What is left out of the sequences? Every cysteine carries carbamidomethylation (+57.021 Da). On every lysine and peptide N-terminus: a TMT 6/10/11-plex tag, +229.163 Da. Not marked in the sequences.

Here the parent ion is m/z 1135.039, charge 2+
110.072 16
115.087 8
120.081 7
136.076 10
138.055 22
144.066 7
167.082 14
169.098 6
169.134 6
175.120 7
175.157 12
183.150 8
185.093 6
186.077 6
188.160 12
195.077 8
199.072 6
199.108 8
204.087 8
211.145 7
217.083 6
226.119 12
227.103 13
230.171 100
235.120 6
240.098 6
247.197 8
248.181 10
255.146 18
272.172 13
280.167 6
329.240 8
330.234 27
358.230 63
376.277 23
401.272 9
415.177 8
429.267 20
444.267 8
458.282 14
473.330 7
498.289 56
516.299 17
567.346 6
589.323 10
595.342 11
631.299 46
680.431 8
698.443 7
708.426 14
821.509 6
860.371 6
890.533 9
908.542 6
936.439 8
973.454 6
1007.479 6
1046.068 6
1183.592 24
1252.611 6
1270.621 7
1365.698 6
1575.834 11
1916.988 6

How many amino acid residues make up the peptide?
The peptide has 17 residues.

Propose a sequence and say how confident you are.
1. QAS[Phospho]PLIS[Phospho]PLLNDQACPR [99%]

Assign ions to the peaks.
{"175.12": "y1", "183.15": "int PL-CO", "211.15": "int PL", "230.17": "intact tag", "255.15": "y2-NH3", "272.17": "y2", "330.23": "a1", "358.23": "b1", "401.27": "a2", "415.18": "y3-NH3", "429.27": "b2", "498.29": "b3-H3PO4", "595.34": "b4-H3PO4", "631.30": "y5", "708.43": "b5-H3PO4", "821.51": "b6-H3PO4", "860.37": "y7", "973.45": "y8", "1183.59": "y10", "1252.61": "y11-H3PO4", "1365.70": "y12-H3PO4", "1575.83": "y14-H3PO4"}

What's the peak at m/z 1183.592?
The ion y10 accounts for m/z 1183.592: the last 10 residues (PLLNDQACPR), charge 1+.